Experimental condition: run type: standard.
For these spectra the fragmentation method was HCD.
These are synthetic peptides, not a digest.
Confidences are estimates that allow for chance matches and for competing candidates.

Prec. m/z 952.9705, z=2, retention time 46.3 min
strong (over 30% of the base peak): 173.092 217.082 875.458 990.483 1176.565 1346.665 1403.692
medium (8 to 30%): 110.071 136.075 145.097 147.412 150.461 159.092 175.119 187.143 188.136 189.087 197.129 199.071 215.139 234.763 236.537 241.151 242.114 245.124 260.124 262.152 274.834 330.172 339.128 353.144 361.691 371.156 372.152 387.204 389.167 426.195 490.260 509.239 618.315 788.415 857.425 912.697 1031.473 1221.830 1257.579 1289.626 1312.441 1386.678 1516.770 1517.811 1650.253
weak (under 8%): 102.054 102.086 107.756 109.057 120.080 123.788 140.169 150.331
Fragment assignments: imm. E (102.054), a2 (145.097), imm. W (159.092), b2 (173.092), y1 (175.119), internal SE-CO (189.087), internal SE-H2O (199.071), internal SE (217.082), b3-H2O (242.114), y2-NH3 (245.124), b3 (260.124), y2 (262.152), b4-H2O (371.156), b4 (389.167), y4 (490.260), y5 (618.315), y8 (875.458), y9 (990.483), y10 (1176.565), y12 (1346.665), y13-NH3 (1386.678), y13 (1403.692), y14 (1516.770)
Top candidate: TASELGGLWDSGIQEVSR (very strong)
Molecular formula: C81H129N23O30
Calculated mass: 1903.9276 Da
Explained intensity: 65%
Backbone bonds with an ion: 12 of 17
Residues whose order the peaks leave open: T1-A2, G7-L8, S11-I13, E15-V16